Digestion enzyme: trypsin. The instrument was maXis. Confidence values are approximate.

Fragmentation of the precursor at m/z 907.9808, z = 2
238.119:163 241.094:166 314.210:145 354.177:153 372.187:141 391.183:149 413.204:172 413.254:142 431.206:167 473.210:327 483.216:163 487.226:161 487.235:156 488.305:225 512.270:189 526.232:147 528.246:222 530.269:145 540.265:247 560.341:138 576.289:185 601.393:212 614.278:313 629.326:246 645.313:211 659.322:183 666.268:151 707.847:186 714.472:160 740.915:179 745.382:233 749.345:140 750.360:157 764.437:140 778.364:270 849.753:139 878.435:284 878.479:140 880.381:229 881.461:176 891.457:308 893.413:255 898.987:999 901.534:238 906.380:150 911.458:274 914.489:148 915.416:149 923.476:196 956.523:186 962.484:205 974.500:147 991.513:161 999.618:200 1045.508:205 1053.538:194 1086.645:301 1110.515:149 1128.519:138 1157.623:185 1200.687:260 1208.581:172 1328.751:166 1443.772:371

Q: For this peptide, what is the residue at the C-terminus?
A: Residue: lysine (K).

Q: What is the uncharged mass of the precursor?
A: Using (m/z − 1.00728) × 2, the mass is 1813.947 Da.

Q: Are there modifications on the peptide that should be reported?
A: None.

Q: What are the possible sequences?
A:
- GNSLDQNSVGELLEVLK: 99%

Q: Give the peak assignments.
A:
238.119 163 ?
241.094 166 b3-H2O
314.210 145 ?
354.177 153 b4-H2O
372.187 141 b4
391.183 149 ?
413.204 172 ?
413.254 142 ?
431.206 167 ?
473.210 327 ?
483.216 163 ?
487.226 161 ?
487.235 156 ?
488.305 225 y4
512.270 189 ?
526.232 147 ?
528.246 222 ?
530.269 145 ?
540.265 247 ?
560.341 138 ?
576.289 185 ?
601.393 212 y5
614.278 313 ?
629.326 246 ?
645.313 211 ?
659.322 183 ?
666.268 151 ?
707.847 186 ?
714.472 160 y6
740.915 179 ?
745.382 233 ?
749.345 140 ?
750.360 157 ?
764.437 140 ?
778.364 270 ?
849.753 139 ?
878.435 284 ?
878.479 140 ?
880.381 229 ?
881.461 176 ?
891.457 308 ?
893.413 255 ?
898.987 999 parent-H2O^2
901.534 238 ?
906.380 150 ?
911.458 274 ?
914.489 148 ?
915.416 149 b9
923.476 196 ?
956.523 186 ?
962.484 205 ?
974.500 147 ?
991.513 161 ?
999.618 200 y9
1045.508 205 ?
1053.538 194 ?
1086.645 301 y10
1110.515 149 ?
1128.519 138 ?
1157.623 185 ?
1200.687 260 y11
1208.581 172 ?
1328.751 166 y12
1443.772 371 y13

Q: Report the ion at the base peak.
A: The ion parent-H2O^2 gives the peak at m/z 898.987; it corresponds to the whole peptide after loss of water.

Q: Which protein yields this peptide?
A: Uncharacterized protein T5M16.14 (T5M16.14, Q9CAQ1), residues 311 to 327; it is shared, with other genes numbering 4.